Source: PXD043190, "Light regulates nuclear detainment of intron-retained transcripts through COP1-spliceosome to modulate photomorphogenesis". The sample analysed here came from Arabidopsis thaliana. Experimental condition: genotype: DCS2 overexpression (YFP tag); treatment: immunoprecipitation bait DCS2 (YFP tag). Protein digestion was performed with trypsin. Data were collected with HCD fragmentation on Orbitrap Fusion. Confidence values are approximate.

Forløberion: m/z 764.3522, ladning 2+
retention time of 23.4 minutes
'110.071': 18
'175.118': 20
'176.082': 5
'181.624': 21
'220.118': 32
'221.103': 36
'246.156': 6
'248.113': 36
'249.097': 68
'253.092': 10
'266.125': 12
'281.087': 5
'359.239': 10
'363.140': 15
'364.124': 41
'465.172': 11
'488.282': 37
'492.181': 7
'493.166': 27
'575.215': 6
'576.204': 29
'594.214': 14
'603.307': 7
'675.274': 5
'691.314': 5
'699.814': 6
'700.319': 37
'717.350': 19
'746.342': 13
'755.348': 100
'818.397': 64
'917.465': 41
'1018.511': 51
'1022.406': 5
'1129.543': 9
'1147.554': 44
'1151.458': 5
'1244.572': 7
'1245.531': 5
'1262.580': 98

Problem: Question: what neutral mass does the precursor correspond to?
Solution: 1526.690 Da, found by subtracting 1.00728 from the m/z and multiplying the difference by 2.

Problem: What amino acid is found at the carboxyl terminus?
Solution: R (arginine).

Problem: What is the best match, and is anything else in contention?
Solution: QHDETVTNDEIAR 99%

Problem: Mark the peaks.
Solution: Imm-H (110.071) | y1 (175.118) | y2 (246.156) | b2-H2O (248.113) | b2-NH3 (249.097) | int. HD (253.092) | b2 (266.125) | y3 (359.239) | b3-H2O (363.140) | b3-NH3 (364.124) | y4 (488.282) | b4-H2O (492.181) | b4-NH3 (493.166) | b5-NH3 (594.214) | y5 (603.307) | y12-H2O++ (691.314) | y12++ (700.319) | y6 (717.350) | p-H2O++ (755.348) | y7 (818.397) | y8 (917.465) | y9 (1018.511) | b9-H2O (1022.406) | y10-H2O (1129.543) | y10 (1147.554) | b10-H2O (1151.458) | y11-H2O (1244.572) | y11 (1262.580)

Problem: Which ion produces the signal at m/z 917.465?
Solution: Ion: y8. m/z: 917.465. Corresponds to the last 8 residues (VTNDEIAR), charge 1+.

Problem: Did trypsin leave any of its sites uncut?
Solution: Count: 0.